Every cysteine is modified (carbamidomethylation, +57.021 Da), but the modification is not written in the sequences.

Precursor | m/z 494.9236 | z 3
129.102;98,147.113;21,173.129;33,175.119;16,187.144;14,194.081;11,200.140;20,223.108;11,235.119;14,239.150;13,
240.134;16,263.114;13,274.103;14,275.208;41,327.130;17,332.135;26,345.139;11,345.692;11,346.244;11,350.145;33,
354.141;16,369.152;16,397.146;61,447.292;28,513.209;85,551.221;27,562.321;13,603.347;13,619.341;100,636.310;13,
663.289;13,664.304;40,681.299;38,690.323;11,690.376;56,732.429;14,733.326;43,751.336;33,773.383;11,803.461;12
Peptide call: (+43.01)-SEHPGLSIGDTAKK
Confidence in the match: near certain, 99%
PTMs: carbamylation on the N-terminus | Elemental formula: C62H103N19O23 | Error: +1.0 ppm | Bonds covered: 10 of 13 | Organism: Homo sapiens | Measured neutral mass: 1481.749 Da | Order taken from the database: S1-H3, P4-G5
Labelled peaks: 129.102 -> y1-H2O; 147.113 -> y1; 200.140 -> int(AK); 235.119 -> int(HP); 274.103 -> int(GDT); 275.208 -> y2; 345.139 -> int(GDTA); 346.244 -> y3; 369.152 -> a3; 397.146 -> b3; 447.292 -> y4; 551.221 -> b5; 562.321 -> y5; 619.341 -> y6; 636.310 -> a6; 664.304 -> b6; 732.429 -> y7; 733.326 -> b7-H2O; 751.336 -> b7

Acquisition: Sample from Homo sapiens. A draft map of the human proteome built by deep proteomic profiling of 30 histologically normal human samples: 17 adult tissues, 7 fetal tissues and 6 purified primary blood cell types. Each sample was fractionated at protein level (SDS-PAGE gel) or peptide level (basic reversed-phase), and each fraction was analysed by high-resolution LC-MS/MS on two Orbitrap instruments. Conditions of this sample: clinical group: histologically normal; time: fetal; material: ovary; extract: basic reversed-phase peptide fractionation; method: basic reversed-phase fractionation, LTQ Orbitrap Elite; fraction: 16. enzyme=trypsin. Dissociation method: HCD.